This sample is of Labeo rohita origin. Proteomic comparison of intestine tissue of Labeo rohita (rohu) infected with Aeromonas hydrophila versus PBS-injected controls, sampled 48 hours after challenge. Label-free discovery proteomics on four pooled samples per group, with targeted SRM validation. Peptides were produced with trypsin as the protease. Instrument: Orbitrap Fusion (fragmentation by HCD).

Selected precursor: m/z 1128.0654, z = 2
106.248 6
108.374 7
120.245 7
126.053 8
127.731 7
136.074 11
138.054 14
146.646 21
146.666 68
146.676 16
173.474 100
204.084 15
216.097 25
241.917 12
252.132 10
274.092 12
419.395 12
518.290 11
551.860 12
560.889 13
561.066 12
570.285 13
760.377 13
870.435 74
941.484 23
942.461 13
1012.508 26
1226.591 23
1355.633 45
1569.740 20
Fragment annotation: 870.435 y7 | 1355.633 y12 | 1012.508 y9 | 216.097 b2 | 941.484 y8 | 1226.591 y11 | 570.285 b6-H2O
Candidates, best first:
1. SQLTGTVNVEVDAAPQQDLNR (strong)
PTMs: none | Molecular formula: C93H155N29O36 | Share of listed intensity explained: 35% | Bond coverage: 6 of 20 | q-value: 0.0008 | Precursor neutral mass: 2254.116 Da | Order not shown by the fragments: S1-Q2, L3-V9, V11-D12, P15-R21